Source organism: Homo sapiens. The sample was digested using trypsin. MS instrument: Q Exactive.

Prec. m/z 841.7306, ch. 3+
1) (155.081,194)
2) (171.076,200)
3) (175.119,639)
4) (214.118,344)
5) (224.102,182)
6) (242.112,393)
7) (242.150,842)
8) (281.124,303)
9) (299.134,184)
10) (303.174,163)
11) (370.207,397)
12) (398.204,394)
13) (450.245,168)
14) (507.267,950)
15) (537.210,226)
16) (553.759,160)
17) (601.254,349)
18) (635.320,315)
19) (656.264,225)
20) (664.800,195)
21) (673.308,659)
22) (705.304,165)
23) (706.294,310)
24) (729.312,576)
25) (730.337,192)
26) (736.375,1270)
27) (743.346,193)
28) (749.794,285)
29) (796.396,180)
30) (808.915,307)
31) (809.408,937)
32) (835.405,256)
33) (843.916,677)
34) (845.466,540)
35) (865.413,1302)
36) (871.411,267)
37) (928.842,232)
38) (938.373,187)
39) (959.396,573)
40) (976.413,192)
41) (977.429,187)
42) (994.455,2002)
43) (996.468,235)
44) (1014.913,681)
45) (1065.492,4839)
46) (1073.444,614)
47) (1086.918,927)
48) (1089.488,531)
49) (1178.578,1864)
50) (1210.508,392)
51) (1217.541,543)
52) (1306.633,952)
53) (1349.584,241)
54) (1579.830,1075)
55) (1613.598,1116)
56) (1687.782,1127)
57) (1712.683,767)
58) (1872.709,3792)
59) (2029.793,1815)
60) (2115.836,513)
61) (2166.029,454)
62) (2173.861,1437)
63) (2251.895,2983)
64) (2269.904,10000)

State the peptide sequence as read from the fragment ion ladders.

The precursor has m/z 841.7306 and charge 3+, which gives a neutral mass of 2522.170 Da.

y-ion series, C-terminus onward, starting at 19.018 (water plus a proton):
y1 175.119: +156.101 = R
y2 303.174: +128.055 = Q
y3 450.245: +147.071 = F
y4 507.267: +57.022 = G
y5 635.320: +128.053 = Q
y6 736.375: +101.055 = T
y7 865.413: +129.038 = E
y8 994.455: +129.042 = E
y9 1065.492: +71.037 = A
y10 1178.578: +113.086 = L/I
y11 1306.633: +128.055 = Q
Subtracting the last y ion from MH+: 1216.54 = an unassigned stretch

We read the b series from the N-terminus, starting from a proton (1.007):
b2 242.150: +241.143 = a gap that could be L/I + Q
b(n) 743.346: +501.196 = an unassigned stretch
b(n) 871.411: +128.065 = Q
b(n) 1089.488: +218.077 = a gap that could be A + M(+15.99), or M + S
b(n) 1217.541: +128.053 = Q

That gives [241.143][501.196]Q[218.077]QQLAEETQGFQR; these steps do not settle the rest. L is written for L/I.

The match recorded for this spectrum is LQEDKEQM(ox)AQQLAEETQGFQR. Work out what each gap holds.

Gap 241.143 -> LQ (241.143)
Gap 501.196 -> EDKE (501.207)
Gap 218.077 -> M(ox)A (218.073)
Total: 2522.171 Da calculated, 2522.170 Da from the precursor.

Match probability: 99%
Peaks accounted for:
mz,ion
175.119,y1+
303.174,y2+
450.245,y3+
507.267,y4+
635.320,y5+
736.375,y6+
865.413,y7+
994.455,y8+
1065.492,y9+
1178.578,y10+
1306.633,y11+
242.150,b2+
743.346,b6+
871.411,b7+
1089.488,b9+
1217.541,b10+
673.308,b11++
977.429,y8-NH3+
664.800,b11-NH3++
370.207,int. QQL